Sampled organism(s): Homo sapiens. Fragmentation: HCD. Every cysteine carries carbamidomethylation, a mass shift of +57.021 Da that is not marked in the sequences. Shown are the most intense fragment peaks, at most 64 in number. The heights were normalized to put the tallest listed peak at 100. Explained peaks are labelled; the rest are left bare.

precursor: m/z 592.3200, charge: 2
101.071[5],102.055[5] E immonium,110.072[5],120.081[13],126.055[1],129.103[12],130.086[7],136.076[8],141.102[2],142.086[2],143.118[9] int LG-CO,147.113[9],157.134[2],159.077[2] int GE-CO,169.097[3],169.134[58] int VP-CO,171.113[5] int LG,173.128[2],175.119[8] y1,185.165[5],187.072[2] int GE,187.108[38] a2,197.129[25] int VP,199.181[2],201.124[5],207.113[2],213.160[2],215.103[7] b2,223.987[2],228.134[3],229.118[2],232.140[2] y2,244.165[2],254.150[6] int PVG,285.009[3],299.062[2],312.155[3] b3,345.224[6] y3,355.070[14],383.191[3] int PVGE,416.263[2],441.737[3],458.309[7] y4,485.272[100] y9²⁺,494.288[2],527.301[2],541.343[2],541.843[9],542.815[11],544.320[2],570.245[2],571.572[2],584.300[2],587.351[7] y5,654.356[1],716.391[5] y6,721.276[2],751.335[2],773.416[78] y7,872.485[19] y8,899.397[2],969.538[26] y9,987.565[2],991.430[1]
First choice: DVPVGEELLGR
Estimated probability: 0.99
Modified residues: none; Chemical formula: C51H86N14O18; Theoretical neutral mass: 1182.6245 Da; Explained intensity: 72%; Bonds covered: 9 of 10